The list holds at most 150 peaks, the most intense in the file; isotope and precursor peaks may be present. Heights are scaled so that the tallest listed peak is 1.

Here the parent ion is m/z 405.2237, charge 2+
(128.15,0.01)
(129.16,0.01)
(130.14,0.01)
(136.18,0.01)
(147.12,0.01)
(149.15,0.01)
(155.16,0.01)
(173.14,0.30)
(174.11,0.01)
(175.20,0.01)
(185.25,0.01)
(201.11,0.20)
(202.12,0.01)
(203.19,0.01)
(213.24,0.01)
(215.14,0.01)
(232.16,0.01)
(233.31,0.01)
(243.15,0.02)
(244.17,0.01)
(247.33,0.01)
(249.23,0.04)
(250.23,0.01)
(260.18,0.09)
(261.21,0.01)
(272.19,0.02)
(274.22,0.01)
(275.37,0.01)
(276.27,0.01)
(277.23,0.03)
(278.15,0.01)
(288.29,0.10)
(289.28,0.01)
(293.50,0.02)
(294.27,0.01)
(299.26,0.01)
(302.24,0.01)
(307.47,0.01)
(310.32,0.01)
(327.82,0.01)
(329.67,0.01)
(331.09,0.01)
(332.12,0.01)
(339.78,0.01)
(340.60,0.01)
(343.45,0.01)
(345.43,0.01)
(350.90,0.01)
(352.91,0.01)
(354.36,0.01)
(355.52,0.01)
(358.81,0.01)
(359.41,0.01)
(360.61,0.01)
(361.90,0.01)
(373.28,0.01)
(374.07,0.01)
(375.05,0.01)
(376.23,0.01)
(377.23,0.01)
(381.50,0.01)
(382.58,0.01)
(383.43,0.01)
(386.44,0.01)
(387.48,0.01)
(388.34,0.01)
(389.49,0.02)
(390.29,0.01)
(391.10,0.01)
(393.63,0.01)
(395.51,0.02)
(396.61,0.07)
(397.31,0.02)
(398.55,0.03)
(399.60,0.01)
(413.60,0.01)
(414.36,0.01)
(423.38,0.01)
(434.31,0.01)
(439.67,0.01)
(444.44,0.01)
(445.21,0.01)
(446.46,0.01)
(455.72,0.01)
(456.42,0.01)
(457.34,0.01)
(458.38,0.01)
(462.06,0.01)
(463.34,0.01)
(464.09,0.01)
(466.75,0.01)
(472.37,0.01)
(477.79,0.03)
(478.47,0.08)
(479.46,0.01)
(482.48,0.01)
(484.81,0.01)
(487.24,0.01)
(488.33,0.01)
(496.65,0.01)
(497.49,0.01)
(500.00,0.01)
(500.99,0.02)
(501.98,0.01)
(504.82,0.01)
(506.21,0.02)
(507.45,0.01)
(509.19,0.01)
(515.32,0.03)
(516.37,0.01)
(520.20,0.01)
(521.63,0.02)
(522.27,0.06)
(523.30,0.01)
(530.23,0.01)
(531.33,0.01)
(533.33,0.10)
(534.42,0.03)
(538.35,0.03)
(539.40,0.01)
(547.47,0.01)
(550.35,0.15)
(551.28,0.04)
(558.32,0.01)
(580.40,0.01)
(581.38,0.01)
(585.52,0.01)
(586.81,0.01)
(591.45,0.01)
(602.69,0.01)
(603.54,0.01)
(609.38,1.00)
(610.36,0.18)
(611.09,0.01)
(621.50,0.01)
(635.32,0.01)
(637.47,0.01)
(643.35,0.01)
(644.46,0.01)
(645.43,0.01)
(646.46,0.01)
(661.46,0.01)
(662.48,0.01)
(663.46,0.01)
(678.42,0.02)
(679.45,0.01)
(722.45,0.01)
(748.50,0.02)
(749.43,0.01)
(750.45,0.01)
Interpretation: SLADYLK
Confidence: medium
Runners-up: SIADYLK (very low)
Mass alone cannot separate the I and L versions.
Precursor neutral mass: 808.433 Da
Fragment annotation under the best match:
mz,ion
260.18,y2
538.35,y4
609.38,y5
201.11,b2
550.35,b5
173.14,a2
522.27,a5
539.40,y4 13C
551.28,b5 13C
610.36,y5 13C

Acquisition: The sample was prepared from Magallana gigas. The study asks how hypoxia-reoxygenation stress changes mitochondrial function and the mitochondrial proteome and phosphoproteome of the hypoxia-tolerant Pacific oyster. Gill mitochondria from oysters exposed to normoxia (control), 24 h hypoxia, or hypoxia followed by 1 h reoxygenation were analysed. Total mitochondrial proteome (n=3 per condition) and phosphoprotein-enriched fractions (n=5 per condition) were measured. Sample conditions: material: gill mitochondria; extract: phosphoprotein-enriched mitochondrial proteins. The digestion used trypsin. Expect fragment mass errors of up to 0.5 m/z.